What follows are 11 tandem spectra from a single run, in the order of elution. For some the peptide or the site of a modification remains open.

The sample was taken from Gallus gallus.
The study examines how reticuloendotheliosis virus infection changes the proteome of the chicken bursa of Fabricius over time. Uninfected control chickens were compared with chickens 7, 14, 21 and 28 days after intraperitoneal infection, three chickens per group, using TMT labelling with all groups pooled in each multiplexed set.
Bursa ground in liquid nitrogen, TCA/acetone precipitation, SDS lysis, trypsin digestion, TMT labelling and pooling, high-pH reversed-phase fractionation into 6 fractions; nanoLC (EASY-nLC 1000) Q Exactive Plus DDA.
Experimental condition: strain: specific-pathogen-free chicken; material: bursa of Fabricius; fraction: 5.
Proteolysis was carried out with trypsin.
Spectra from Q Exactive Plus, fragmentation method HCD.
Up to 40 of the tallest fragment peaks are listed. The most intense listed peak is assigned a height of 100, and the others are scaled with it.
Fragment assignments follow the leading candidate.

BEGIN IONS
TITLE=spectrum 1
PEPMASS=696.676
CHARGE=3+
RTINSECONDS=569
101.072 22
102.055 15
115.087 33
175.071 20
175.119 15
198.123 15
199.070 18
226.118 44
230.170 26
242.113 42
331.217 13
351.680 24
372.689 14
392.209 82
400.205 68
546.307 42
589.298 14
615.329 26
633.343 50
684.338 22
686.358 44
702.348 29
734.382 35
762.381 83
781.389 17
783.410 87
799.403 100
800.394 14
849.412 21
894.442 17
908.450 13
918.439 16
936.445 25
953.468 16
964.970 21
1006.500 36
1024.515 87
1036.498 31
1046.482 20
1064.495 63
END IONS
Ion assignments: 175.119 = y1; 589.298 = y6; 702.348 = y7; 351.680 = y7^2; 799.403 = y8; 400.205 = y8^2; 1024.515 = y10; 331.217 = b1; 546.307 = b4; 633.343 = b5; 762.381 = b6; 849.412 = b7; 936.445 = b8; 1064.495 = b9; 684.338 = y7-H2O; 781.389 = y8-H2O; 1006.500 = y10-H2O; 615.329 = b5-H2O; 918.439 = b8-H2O; 734.382 = a6; 908.450 = a8; 175.071 = int. SS; 198.123 = int. QP-CO; 226.118 = int. QP; 101.072 = imm(Q); 102.055 = imm(E); 230.170 = intact tag
Peptide: [TMT6plex]-TGGTSESSQPQPP[Oxidation]GTGAQR
Chance of being right: 0.55
Could also be: [TMT6plex]-TGGTSESSQP[Oxidation]QPPGTGAQR, probability 0.15
The doubt is over which residue is modified.

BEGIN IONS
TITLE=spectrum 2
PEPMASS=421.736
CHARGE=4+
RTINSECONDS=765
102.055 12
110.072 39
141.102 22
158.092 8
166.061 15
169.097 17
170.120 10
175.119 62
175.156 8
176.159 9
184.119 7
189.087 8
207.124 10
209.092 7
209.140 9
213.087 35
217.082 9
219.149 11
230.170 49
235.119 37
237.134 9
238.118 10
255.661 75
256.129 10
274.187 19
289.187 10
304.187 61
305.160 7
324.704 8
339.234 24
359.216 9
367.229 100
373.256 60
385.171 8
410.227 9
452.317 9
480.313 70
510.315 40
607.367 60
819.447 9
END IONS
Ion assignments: 175.119 = y1; 274.187 = y2; 373.256 = y3; 510.315 = y4; 255.661 = y4^2; 607.367 = y5; 304.187 = y5^2; 819.447 = y7; 410.227 = y7^2; 367.229 = b1; 184.119 = b1^2; 480.313 = b2; 289.187 = b3^2; 324.704 = b4^2; 158.092 = y1-NH3; 359.216 = b5-H2O^2; 339.234 = a1; 452.317 = a2; 141.102 = int. PA-CO; 169.097 = int. PA; 189.087 = int. SE-CO; 207.124 = int. PH-CO; 209.140 = int. HV-CO; 213.087 = int. PD; 217.082 = int. SE; 235.119 = int. PH; 237.134 = int. HV; 238.118 = int. PAS-H2O; 256.129 = int. PAS; 385.171 = int. PASE; 102.055 = imm(E); 110.072 = imm(H); 230.170 = intact tag
Peptide: [TMT6plex]-HLPASEPDPHVVR at M+1
Chance of being right: 0.99
Matched intensity: 93% | Cleavages seen: 10 of 12 | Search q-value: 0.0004

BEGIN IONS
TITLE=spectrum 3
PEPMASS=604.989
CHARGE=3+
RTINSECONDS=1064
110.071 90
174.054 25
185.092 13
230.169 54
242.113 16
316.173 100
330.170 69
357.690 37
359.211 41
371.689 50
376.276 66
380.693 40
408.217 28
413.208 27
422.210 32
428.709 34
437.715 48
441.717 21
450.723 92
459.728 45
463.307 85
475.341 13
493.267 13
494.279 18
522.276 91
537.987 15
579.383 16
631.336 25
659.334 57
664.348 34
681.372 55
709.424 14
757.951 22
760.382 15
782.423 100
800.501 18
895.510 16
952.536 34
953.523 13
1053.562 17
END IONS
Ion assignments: 376.276 = y1; 463.307 = y2; 681.372 = y3; 782.423 = y4; 895.510 = y5; 952.536 = y6; 359.211 = b1; 522.276 = b2; 659.334 = b3; 330.170 = b3^2; 760.382 = b4; 380.693 = b4^2; 459.728 = b6^2; 664.348 = y3-NH3; 371.689 = b4-H2O^2; 422.210 = b5-H2O^2; 450.723 = b6-H2O^2; 494.279 = a2; 631.336 = a3; 110.071 = imm(H); 230.169 = intact tag
Peptide: [TMT6plex]-EYHTTGLTW[Dioxidation]SK[TMT6plex]
Chance of being right: 0.90
Matched intensity: 69% | Cleavages seen: 10 of 10 | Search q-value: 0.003

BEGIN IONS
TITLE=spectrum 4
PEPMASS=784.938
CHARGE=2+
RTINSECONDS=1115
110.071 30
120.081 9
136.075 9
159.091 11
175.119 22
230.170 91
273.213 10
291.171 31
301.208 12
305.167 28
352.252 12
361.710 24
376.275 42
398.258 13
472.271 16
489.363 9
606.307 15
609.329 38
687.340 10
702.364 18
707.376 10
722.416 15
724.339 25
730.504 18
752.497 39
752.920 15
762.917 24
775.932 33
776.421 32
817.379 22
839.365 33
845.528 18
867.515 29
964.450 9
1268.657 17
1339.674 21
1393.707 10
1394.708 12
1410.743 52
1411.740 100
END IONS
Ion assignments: 376.275 = y1; 489.363 = y2; 730.504 = y4; 845.528 = y5; 1268.657 = y9; 301.208 = b1; 724.339 = b5; 839.365 = b6; 273.213 = a1; 775.932 = prec-H2O^2; 776.421 = prec-NH3^2; 230.170 = intact tag
Peptide: [TMT6plex]-AATNDDQLLK[TMT6plex] + a sodium ion in place of a proton (+21.982 Da) (site open)
Chance of being right: 0.90

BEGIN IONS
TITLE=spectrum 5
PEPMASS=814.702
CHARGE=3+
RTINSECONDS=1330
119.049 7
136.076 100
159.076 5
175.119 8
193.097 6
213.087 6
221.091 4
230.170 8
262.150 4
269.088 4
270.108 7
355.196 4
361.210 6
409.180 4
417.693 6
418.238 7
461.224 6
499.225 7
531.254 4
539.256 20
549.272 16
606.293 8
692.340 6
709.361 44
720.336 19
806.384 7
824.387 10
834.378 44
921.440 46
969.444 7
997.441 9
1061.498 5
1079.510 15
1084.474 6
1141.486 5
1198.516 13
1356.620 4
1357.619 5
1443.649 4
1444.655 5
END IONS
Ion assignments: 175.119 = y1; 262.150 = y2; 539.256 = y5; 709.361 = y7; 824.387 = y8; 921.440 = y9; 461.224 = y9^2; 1079.510 = y11; 1356.620 = y14; 1443.649 = y15; 361.210 = b1; 549.272 = b3; 606.293 = b4; 720.336 = b5; 834.378 = b6; 997.441 = b7; 1084.474 = b8; 1141.486 = b9; 1198.516 = b10; 692.340 = y7-NH3; 806.384 = y8-H2O; 1061.498 = y11-H2O; 969.444 = a7; 159.076 = int. GT; 193.097 = int. GY-CO; 213.087 = int. PD; 221.091 = int. GY; 270.108 = int. PDG; 136.076 = imm(Y); 230.170 = intact tag; 1357.619 = y14 isotope; 1444.655 = y15 isotope
Peptide: [TMT6plex]-MGMGNNYSGGYGTPDGLGGYSR at M+2
Chance of being right: 0.99
Matched intensity: 92% | Cleavages seen: 16 of 21 | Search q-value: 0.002

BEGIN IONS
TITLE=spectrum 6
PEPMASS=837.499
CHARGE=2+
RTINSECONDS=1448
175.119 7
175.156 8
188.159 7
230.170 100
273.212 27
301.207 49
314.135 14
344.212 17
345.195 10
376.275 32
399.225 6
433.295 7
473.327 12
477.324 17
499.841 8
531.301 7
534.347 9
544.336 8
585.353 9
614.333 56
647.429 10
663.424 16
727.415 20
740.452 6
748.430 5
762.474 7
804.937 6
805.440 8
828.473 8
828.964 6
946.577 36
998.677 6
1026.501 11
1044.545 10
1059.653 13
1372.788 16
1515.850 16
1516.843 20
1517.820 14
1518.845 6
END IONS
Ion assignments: 376.275 = y1; 477.324 = y2; 663.424 = y4; 946.577 = y7; 1059.653 = y8; 1372.788 = y11; 301.207 = b1; 614.333 = b4; 727.415 = b5; 273.212 = a1; 314.135 = int. PTD; 230.170 = intact tag
Peptide: [TMT6plex]-APTDLPSVSVTK[TMT6plex] at M+1
Chance of being right: 0.99
Matched intensity: 61% | Cleavages seen: 6 of 11 | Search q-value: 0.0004

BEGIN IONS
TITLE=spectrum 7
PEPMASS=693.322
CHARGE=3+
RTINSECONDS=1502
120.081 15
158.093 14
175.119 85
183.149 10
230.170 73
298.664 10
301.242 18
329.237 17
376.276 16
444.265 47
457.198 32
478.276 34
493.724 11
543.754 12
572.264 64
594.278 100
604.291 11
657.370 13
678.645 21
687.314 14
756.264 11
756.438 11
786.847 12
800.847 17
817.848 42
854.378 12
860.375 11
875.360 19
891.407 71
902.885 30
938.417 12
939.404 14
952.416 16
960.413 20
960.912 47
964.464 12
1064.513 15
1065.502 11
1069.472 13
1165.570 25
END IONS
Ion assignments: 175.119 = y1; 478.276 = y4; 854.378 = y7; 1064.513 = y9; 1165.570 = y10; 687.314 = y12^2; 817.848 = y14^2; 875.360 = y15^2; 329.237 = b1; 444.265 = b2; 604.291 = b3; 158.093 = y1-NH3; 301.242 = a1; 120.081 = imm(F); 230.170 = intact tag
Peptide: [TMT6plex]-VDC[Carbamidomethyl]TADTPLC[Carbamidomethyl]SEFGVR with a sodium ion in place of a proton (+21.982 Da); the site is not settled
Chance of being right: 0.90

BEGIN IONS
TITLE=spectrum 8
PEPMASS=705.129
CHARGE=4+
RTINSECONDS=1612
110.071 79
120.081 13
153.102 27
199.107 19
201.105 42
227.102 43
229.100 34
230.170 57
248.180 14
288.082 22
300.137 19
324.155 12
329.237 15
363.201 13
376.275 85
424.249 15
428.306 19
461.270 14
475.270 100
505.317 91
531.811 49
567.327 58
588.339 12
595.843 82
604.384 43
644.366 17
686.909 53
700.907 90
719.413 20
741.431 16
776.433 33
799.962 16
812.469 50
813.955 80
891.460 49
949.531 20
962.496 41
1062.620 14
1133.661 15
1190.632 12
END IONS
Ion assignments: 376.275 = y1; 505.317 = y2; 604.384 = y3; 719.413 = y4; 776.433 = y5; 891.460 = y6; 962.496 = y7; 329.237 = b1; 428.306 = b2; 741.431 = b5; 812.469 = b6; 949.531 = b7; 475.270 = b7^2; 1062.620 = b8; 531.811 = b8^2; 567.327 = b9^2; 595.843 = b10^2; 644.366 = b11^2; 700.907 = b12^2; 813.955 = b14^2; 199.107 = int. PE-CO; 201.105 = int. PM-CO; 227.102 = int. PE; 229.100 = int. PM; 288.082 = int. N[Deamidated]GD; 300.137 = int. PMA; 324.155 = int. PEP; 110.071 = imm(H); 230.170 = intact tag
Peptide: [TMT6plex]-VVPSEAHLAGPLPEPMAN[Deamidated]GDVEK[TMT6plex] at M+1
Chance of being right: 0.90
Matched intensity: 87% | Cleavages seen: 18 of 22

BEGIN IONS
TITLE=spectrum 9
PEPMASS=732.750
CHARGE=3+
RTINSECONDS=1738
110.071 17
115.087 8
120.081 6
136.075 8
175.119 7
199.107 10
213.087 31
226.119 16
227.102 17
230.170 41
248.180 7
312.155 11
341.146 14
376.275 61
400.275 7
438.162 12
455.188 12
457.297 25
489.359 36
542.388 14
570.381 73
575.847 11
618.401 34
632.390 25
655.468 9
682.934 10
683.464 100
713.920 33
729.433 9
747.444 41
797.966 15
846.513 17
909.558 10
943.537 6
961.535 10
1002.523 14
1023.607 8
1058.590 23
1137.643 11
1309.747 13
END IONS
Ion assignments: 376.275 = y1; 489.359 = y2; 618.401 = y3; 747.444 = y4; 846.513 = y5; 961.535 = y6; 1058.590 = y7; 400.275 = b2; 457.297 = b3; 570.381 = b4; 683.464 = b5; 909.558 = b7; 1023.607 = b8; 1137.643 = b9; 729.433 = y4-H2O; 943.537 = y6-H2O; 542.388 = a4; 655.468 = a5; 199.107 = int. PE-CO; 213.087 = int. PD; 227.102 = int. PE; 312.155 = int. PDV; 341.146 = int. PEN; 455.188 = int. PENN; 230.170 = intact tag
Peptide: [TMT6plex]-GIGILPENNPDVEELK[TMT6plex] at M+1
Chance of being right: 0.99
Matched intensity: 76% | Cleavages seen: 13 of 15 | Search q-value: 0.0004

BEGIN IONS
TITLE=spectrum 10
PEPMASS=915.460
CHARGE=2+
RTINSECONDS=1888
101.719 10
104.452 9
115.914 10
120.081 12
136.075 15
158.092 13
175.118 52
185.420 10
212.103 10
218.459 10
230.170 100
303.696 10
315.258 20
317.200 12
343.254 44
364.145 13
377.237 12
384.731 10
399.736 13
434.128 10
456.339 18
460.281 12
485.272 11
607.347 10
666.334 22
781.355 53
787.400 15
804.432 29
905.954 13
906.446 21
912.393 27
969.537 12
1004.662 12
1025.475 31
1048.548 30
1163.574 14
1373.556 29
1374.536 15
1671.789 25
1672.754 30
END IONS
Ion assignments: 175.118 = y1; 804.432 = y7; 1048.548 = y9; 1163.574 = y10; 317.200 = b1; 666.334 = b4; 781.355 = b5; 912.393 = b6; 1025.475 = b7; 158.092 = y1-NH3; 787.400 = y7-NH3; 905.954 = prec-H2O^2; 906.446 = prec-NH3^2; 120.081 = imm(F); 230.170 = intact tag
Peptide: [TMT6plex]-SSFDDMLPGTNFLR at M+1
Chance of being right: 0.90
Matched intensity: 54% | Cleavages seen: 6 of 13 | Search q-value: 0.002

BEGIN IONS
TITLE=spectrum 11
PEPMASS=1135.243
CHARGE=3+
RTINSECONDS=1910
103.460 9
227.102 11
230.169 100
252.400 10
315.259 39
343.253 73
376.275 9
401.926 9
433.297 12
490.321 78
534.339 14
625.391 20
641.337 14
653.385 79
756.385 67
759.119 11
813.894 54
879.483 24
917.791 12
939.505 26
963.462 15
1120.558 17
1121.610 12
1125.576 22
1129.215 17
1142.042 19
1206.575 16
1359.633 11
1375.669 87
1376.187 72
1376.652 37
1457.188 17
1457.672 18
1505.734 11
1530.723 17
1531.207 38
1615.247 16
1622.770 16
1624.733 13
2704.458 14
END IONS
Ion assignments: 376.275 = y1; 433.297 = y2; 534.339 = y3; 939.505 = y8; 1125.576 = y10; 641.337 = y11^2; 756.385 = y13^2; 813.894 = y14^2; 963.462 = y17^2; 1375.669 = y24^2; 1457.188 = y25^2; 1530.723 = y26^2; 343.253 = b1; 490.321 = b2; 653.385 = b3; 879.483 = b5; 1121.610 = b7; 1505.734 = b26-NH3^2; 315.259 = a1; 625.391 = a3; 1129.215 = prec-NH3^3; 227.102 = int. PE; 230.169 = intact tag
Peptide: [TMT6plex]-IFYPELEEVQALDDTERGEGGFGSTGK[TMT6plex] at M+1
Chance of being right: 0.98
Matched intensity: 71% | Cleavages seen: 14 of 26 | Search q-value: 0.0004